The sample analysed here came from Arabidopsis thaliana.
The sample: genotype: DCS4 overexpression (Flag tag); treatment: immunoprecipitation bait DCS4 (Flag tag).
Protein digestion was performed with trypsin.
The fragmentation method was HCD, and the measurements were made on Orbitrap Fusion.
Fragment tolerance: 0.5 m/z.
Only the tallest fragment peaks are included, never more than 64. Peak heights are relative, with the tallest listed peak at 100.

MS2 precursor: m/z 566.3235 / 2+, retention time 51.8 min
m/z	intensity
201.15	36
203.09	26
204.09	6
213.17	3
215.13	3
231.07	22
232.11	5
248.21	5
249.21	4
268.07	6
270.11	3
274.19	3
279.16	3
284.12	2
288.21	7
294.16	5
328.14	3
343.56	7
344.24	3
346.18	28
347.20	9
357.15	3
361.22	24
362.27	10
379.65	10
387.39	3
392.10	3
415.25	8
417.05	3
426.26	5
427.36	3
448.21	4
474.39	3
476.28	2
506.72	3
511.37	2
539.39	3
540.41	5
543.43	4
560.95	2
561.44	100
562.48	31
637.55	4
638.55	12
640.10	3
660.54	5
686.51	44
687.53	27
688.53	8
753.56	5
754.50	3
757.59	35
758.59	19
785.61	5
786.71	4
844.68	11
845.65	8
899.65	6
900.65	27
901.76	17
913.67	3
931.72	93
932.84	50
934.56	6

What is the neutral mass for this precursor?
Neutral mass: 1130.632 Da; formula: (m/z − 1.00728) × 2.

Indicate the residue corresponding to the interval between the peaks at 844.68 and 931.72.
The spacing of 87.04 matches serine (S), whose residue mass is 87.03.

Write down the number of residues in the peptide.
A total of 11 residues.

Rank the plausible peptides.
- TVSSPVPGLFK	99%

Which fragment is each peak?
* 201.15 = b2+
* 270.11 = b3-H2O+
* 288.21 = b3+
* 294.16 = y2+
* 357.15 = b4-H2O+
* 379.65 = y7++
* 561.44 = y5+
* 562.48 = y5+ iso1
* 660.54 = y6+
* 757.59 = y7+
* 758.59 = y7+ iso1
* 844.68 = y8+
* 845.65 = y8+ iso1
* 913.67 = y9-H2O+
* 931.72 = y9+
* 932.84 = y9+ iso1

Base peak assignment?
Assignment for m/z 561.44: y5+, i.e. the last 5 residues (PGLFK), charge 1+.